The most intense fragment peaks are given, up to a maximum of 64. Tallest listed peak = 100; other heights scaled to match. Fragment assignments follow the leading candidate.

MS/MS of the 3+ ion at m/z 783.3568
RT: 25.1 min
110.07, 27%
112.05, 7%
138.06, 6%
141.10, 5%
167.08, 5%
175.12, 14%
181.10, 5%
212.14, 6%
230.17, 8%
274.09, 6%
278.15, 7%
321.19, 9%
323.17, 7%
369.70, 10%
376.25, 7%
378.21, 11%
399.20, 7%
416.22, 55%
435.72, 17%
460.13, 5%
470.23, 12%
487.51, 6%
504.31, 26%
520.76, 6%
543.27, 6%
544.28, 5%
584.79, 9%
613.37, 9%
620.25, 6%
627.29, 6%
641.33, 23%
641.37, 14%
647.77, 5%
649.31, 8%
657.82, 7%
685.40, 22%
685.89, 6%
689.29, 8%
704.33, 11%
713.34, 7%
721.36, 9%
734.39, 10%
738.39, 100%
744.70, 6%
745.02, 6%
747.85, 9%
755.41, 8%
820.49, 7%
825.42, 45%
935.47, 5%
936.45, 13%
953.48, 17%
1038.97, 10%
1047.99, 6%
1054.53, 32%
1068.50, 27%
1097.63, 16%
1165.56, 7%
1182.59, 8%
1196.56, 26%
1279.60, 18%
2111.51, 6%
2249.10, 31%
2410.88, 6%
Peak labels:
imm(H) 110.07
y1 175.12
b3(2+) 321.19
int. PPQ 323.17
y7(2+) 369.70
b1 376.25
b4(2+) 378.21
y4-17 399.20
y4 416.22
b5(2+) 435.72
b6-98(2+) 470.23
b2 504.31
y5 544.28
a3 613.37
y6 641.33
b3 641.37
b8(2+) 647.77
b9-98(2+) 649.31
b9-18(2+) 689.29
b10-98(2+) 713.34
y7-17 721.36
y7 738.39
b4 755.41
y8 825.42
y9-18 935.47
y9-17 936.45
y9 953.48
y10 1054.53
b7-98 1068.50
y11-17 1165.56
y11 1182.59
b8-98 1196.56
Leading candidate: [TMTpro]-AQHNDS[Phospho]EQTQSPPQPGSR
Confidence in the match: very strong, 99%
PTMs: a TMTpro tag on the N-terminus and phosphorylation on S6
Molecular formula: C86[13C]7H148N29[15N]2O38P
Theoretical neutral mass: 2347.0515 Da
Intensity explained: 68%
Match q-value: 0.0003
Species: Rattus norvegicus

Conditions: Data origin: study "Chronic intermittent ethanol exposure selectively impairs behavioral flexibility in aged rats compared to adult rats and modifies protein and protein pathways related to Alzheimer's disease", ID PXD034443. Material from Rattus norvegicus was analysed. Sample conditions: material: hippocampus; time: young adult (8 weeks old at start); extract: phosphopeptide enrichment; tmt mix: ethanol gavage and water gavage rats; fraction: 3. The protease used was trypsin. The mass spectrometer was Q Exactive HF.